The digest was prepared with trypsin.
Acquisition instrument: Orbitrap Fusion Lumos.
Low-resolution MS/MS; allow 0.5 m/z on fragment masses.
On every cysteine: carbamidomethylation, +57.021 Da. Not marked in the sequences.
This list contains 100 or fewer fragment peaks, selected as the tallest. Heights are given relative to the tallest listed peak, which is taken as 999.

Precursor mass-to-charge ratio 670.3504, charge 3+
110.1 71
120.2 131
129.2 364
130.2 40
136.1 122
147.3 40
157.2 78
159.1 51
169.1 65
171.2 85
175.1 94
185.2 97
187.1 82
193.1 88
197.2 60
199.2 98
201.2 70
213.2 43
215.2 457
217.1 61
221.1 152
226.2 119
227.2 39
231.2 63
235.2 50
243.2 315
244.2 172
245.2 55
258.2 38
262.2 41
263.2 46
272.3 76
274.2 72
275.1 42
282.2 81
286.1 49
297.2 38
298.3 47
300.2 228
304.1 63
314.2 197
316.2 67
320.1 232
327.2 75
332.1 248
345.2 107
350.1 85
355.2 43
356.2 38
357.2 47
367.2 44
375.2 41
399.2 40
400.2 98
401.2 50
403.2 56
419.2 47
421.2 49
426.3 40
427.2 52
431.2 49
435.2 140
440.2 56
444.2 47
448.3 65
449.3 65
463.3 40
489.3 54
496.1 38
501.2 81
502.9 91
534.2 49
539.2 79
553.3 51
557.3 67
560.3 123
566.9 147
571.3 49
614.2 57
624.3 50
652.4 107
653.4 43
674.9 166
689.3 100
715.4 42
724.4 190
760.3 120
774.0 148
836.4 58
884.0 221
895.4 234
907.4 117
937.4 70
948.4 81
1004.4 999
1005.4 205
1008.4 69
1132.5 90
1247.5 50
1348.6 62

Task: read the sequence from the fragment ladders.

The precursor ion (m/z 670.3504, charge 3+) has a neutral mass of 2008.029 Da.

y ladder, starting at 19.018 for water plus a proton, read from the C-terminus:
y1 175.1: +156.1 = R
y2 262.2: +87.1 = S
y3 375.2: +113.0 = L/I
y4 489.3: +114.1 = N
y5 560.3: +71.0 = A
y6 689.3: +129.0 = E
y7 760.3: +71.0 = A
y8 907.4: +147.1 = F
y9 1004.4: +97.0 = P
y10 1132.5: +128.1 = K/Q
y11 1247.5: +115.0 = D
y12 1348.6: +101.1 = T
Going from the last y ion to the whole peptide (MH+): 660.4 = residues left unassigned

b ions: N-terminus first, starting mass one proton (1.007):
b2 243.2: +242.2 = a gap consistent with E + L/I, or K/Q + N
b3 300.2: +57.0 = G
b4 463.3: +163.1 = Y

Joining the ladders at b 463.3 and y 1348.6: 198.1 = a gap consistent with P + T, or V + V

These singly charged ions give only part of the sequence: [242.2]GY[198.1]TD(K/Q)PFAEANLSR. Mass does not tell L from I, so L stands for either.

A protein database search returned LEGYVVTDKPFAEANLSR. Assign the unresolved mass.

LE accounts for the 242.2 gap (calc. 242.127).
VV accounts for the 198.1 gap (calc. 198.137).
Its calculated mass is 2008.027 Da, and the precursor gives 2008.029.

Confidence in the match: 99%
Peaks accounted for: 175.1: y1; 262.2: y2; 375.2: y3; 489.3: y4; 560.3: y5; 689.3: y6; 345.2: y6++; 760.3: y7; 907.4: y8; 1004.4: y9; 502.9: y9++; 1132.5: y10; 566.9: y10++; 1247.5: y11; 624.3: y11++; 1348.6: y12; 674.9: y12++; 724.4: y13++; 774.0: y14++; 884.0: y16++; 948.4: y17++; 243.2: b2; 300.2: b3; 463.3: b4; 357.2: y3-H2O; 215.2: a2; 435.2: a4; 534.2: a5; 120.2: imm. F; 136.1: imm. Y